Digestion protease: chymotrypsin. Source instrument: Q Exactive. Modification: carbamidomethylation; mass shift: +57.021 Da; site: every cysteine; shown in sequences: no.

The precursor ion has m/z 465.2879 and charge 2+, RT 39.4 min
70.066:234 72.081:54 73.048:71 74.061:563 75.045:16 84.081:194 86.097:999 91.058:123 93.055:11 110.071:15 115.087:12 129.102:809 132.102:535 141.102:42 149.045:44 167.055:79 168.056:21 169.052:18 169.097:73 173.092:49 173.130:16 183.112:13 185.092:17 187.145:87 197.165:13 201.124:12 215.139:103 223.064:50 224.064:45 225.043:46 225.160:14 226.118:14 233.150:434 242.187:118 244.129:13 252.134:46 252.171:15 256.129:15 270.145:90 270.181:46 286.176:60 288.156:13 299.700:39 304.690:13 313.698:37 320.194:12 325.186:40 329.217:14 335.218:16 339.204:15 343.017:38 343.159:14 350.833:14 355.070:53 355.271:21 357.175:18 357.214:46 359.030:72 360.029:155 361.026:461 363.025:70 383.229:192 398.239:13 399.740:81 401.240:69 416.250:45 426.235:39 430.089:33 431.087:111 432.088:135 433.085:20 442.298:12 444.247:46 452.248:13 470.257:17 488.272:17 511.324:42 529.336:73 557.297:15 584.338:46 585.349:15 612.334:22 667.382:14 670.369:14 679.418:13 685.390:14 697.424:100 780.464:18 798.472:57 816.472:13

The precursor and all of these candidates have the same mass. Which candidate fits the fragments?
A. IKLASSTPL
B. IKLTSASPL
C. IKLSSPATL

(C)
b and y ion matches: 6 for A, 6 for B and 12 for C.

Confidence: 99%
Assignments:
70.066  imm(P)
74.061  imm(T)
84.081  imm(K-NH3)
86.097  imm(L/I)
132.102  y1
141.102  internal-PA-CO
169.097  internal-PA
173.092  internal-AT
173.130  internal-LS-CO
183.112  internal-LS-H2O
185.092  internal-SP
201.124  internal-LS
215.139  y2-H2O
225.160  b2-NH3
233.150  y2
242.187  b2
252.134  internal-PAT-H2O
256.129  internal-SPA
270.145  internal-PAT
286.176  y3-H2O
288.156  internal-LSS
304.690  b6-H2O 2+
313.698  b6 2+
329.217  internal-KLS
343.159  internal-SSPA
355.271  b3
357.175  internal-SPAT
383.229  y4-H2O
399.740  b8 2+
401.240  y4
416.250  internal-KLSS
442.298  b4
470.257  y5-H2O
488.272  y5
511.324  b5-H2O
529.336  b5
557.297  y6-H2O
679.418  b7-H2O
697.424  b7
780.464  b8-H2O
798.472  b8